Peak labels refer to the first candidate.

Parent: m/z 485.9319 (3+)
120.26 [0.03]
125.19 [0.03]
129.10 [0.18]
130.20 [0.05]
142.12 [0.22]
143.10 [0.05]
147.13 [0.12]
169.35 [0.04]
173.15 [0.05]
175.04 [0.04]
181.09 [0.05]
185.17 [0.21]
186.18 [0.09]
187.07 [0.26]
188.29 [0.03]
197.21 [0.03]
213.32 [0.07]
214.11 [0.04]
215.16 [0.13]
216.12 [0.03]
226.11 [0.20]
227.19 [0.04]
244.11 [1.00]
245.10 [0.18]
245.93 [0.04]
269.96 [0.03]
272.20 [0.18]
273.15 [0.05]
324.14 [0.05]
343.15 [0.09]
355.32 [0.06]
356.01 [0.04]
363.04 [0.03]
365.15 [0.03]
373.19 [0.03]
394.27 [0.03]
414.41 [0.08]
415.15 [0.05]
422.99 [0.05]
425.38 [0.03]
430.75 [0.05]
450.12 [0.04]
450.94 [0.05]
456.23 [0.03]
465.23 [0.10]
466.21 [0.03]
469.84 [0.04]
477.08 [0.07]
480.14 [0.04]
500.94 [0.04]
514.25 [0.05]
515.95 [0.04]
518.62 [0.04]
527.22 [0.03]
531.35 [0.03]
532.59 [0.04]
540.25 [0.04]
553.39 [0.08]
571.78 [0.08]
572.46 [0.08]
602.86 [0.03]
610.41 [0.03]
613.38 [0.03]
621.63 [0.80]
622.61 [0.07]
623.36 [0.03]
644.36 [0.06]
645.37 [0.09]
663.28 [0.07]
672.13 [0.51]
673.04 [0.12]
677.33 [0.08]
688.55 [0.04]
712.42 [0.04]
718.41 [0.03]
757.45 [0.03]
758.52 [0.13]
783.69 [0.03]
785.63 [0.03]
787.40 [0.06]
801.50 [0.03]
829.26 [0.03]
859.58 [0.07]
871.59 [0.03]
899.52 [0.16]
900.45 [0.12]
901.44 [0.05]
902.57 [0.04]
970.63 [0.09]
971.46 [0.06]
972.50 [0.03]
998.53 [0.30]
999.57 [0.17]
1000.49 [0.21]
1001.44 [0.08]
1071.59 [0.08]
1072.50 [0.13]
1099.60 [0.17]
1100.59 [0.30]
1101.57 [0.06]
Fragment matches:
| m/z | ion |
|---|---|
| 147.13 | y1 |
| 244.11 | y2 |
| 343.15 | y3 |
| 414.41 | y4 |
| 871.59 | y9 |
| 621.63 | y12(2+) |
| 672.13 | y13(2+) |
| 215.16 | b2 |
| 129.10 | y1-18 |
| 226.11 | y2-18 |
| 187.07 | a2 |
Match: ITVDRDEAAAAVPK (high, 99%)
Modifications: none
Elemental formula: C62H106N18O22
Calculated monoisotopic mass: 1454.7729 Da
Backbone bonds with an ion: 7 of 13
Protein match: 4-hydroxy-3-methylbut-2-en-1-yl diphosphate synthase (flavodoxin) (ispG, A0A2N9AUL0)
Order taken from the database: V3-R5, D6-A10

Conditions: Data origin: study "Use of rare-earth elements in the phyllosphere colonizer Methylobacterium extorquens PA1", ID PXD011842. The sample comes from Methylorubrum extorquens PA1. Conditions of this sample: strain: PA1; material: bacterial cells; setting: in planta (Arabidopsis thaliana phyllosphere). Digestion was done with trypsin. Data were collected with HCD fragmentation on Orbitrap Fusion. Fragment tolerance: 0.5 m/z.